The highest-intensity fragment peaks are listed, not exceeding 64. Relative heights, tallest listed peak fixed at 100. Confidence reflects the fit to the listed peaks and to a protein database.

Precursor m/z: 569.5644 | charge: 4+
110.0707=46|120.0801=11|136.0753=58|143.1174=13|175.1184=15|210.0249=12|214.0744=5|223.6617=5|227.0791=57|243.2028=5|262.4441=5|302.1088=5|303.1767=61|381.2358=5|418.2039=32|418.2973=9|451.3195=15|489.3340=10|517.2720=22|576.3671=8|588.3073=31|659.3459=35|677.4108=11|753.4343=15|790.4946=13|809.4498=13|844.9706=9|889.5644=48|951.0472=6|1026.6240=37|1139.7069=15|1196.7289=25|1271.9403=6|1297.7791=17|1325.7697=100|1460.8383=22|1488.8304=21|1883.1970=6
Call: (tmtpro)-LASTLVHLGEYQAAVDGAR
ID confidence: 0.99
Chemical formula: C94[13C]7H164N26[15N]2O31; Precursor mass error: -0.3 ppm; Cleavages seen: 17 of 18; Measured neutral mass: 2274.228 Da
Annotation:
110.0707  immonium H
136.0753  immonium Y
175.1184  y1
303.1767  y3
418.2039  y4
418.2973  b1
489.3340  b2
517.2720  y5
576.3671  b3
588.3073  y6
659.3459  y7
677.4108  b4
790.4946  b5
889.5644  b6
1026.6240  b7
1139.7069  b8
1196.7289  b9
1297.7791  a10
1325.7697  b10
1460.8383  a11
1488.8304  b11

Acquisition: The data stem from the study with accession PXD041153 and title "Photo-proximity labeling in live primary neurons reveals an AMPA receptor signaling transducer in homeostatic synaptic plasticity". In terms of species, the sample is from Rattus norvegicus. Conditions of this sample: material: primary neurons. Peptides were produced with trypsin as the protease. The experiment used Orbitrap Exploris 480 as its mass spectrometer. These are deconvoluted peaks, so an ion of higher charge, the precursor included, can appear at its 1+ m/z.